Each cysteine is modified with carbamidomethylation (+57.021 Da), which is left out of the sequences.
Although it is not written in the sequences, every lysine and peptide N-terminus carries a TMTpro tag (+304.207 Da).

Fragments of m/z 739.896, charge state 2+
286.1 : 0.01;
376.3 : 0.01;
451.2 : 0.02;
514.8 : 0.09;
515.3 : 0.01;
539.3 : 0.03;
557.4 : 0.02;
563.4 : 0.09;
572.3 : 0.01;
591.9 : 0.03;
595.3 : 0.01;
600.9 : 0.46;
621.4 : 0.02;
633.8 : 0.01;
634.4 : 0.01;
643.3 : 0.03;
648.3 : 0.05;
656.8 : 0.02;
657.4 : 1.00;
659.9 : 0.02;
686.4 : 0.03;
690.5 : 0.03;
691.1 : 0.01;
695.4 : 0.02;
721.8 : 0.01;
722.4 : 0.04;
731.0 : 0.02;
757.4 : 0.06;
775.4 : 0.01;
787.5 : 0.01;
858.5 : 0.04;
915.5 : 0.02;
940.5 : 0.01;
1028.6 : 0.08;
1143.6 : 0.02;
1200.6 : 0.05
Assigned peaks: 451.2 y4+, 722.4 y7+, 376.3 b1+, 539.3 b2+, 686.4 b3+, 757.4 b4+, 858.5 b5+, 915.5 b6+, 1028.6 b7+, 514.8 b7++, 1143.6 b8+, 1200.6 b9+, 775.4 y8-H2O+
Best match: AYFATGIDGLF
P(correct): 0.90
Elemental formula: C65[13C]7H104N12[15N]2O19
Theoretical neutral mass: 1477.7778 Da
Explained intensity: 21%
Source protein: glycerophosphodiester phosphodiesterase (KY5_1352c, A0A291Q3N0)
Taxon: Streptomyces formicae
Observed mass: 1477.777 Da
Peptide ends: one end was not made by the enzyme

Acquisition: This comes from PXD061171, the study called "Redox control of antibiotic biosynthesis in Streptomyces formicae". Sample from Streptomyces formicae. Conditions of this sample: material: whole-cell biomass; medium: SFM agar; time: 5 days growth. Enzyme used for proteolysis: trypsin. Instrument = Orbitrap Eclipse; fragmentation = CID. Low-resolution MS/MS; allow 0.5 m/z on fragment masses.